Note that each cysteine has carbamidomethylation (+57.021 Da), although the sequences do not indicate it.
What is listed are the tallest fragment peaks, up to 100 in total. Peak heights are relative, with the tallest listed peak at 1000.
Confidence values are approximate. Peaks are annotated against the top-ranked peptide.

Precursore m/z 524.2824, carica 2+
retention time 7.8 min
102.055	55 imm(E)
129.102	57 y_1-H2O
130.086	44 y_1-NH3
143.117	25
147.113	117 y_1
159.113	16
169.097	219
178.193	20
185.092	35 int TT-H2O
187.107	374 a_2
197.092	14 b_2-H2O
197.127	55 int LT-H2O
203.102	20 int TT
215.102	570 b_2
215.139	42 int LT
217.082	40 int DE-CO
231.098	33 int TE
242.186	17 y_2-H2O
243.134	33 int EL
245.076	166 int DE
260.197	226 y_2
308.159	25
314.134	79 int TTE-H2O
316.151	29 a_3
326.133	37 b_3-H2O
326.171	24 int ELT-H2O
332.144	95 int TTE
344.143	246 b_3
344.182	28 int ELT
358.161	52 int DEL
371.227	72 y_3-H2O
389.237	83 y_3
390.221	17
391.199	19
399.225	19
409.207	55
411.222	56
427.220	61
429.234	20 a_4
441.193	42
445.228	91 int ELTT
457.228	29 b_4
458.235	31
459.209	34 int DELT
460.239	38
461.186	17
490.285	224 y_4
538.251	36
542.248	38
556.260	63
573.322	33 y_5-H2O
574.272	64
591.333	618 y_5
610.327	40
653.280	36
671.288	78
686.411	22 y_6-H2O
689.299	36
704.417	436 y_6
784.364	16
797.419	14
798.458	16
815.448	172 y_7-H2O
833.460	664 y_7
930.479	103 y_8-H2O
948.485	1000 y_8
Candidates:
- VDELTTEIK	99%
Modified residues: none
Formula: C45H78N10O18
Calculated mass: 1046.5496 Da
Error: +0.7 ppm
Matched intensity: 85%
Bond coverage: 8 of 8
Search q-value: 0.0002

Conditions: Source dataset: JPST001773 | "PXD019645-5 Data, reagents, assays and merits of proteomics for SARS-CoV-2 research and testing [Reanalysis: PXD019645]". The peptides come from proteins digested with trypsin. Instrument of acquisition: Orbitrap Fusion Lumos.